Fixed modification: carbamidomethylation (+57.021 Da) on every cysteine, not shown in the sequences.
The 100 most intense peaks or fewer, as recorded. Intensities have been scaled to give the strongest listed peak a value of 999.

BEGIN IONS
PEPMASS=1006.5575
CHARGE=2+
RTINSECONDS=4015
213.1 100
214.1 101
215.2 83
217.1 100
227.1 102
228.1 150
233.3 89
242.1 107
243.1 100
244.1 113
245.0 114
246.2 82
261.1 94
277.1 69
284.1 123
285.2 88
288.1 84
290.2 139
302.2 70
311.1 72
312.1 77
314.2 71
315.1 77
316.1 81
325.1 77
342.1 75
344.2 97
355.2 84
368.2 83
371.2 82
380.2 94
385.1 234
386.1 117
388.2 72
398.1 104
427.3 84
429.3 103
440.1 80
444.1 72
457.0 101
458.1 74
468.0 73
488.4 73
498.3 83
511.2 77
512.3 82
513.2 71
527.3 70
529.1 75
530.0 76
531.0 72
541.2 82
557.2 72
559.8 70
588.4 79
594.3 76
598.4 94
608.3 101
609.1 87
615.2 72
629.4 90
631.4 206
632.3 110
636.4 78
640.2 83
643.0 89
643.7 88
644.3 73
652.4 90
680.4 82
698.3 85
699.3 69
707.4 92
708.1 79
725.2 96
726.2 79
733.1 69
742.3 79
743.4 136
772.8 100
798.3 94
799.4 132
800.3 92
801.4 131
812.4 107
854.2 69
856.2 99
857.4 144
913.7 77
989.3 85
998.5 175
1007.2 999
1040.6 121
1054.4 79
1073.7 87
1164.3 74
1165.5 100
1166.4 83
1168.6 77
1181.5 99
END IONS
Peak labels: 288.1 y2 +LR; 385.1 y3 +P; 498.3 y4 +L; 742.3 b8
Proposed peptide: IGSASLNVPAM(+15.99)VMNLLPLR, 0.80 or IGSASLNVPAMVM(+15.99)NLLPLR, 0.05
From protein: Dimodular nonribosomal peptide synthase (dhbF, P45745); Residues: 280-298; Taxon: Bacillus subtilis

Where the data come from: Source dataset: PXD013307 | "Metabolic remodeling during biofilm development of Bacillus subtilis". Sample organism: Bacillus subtilis subsp. subtilis NCIB 3610 = ATCC 6051 = DSM 10. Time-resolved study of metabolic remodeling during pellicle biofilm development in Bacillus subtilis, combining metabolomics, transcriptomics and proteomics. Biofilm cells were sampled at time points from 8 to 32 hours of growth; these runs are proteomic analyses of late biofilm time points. Sample details: strain: NCIB 3610; material: pellicle biofilm cells; time: 28 h. Digest: trypsin. Fragmented by HCD. Fragment masses are of low resolution, good to about 0.5 m/z.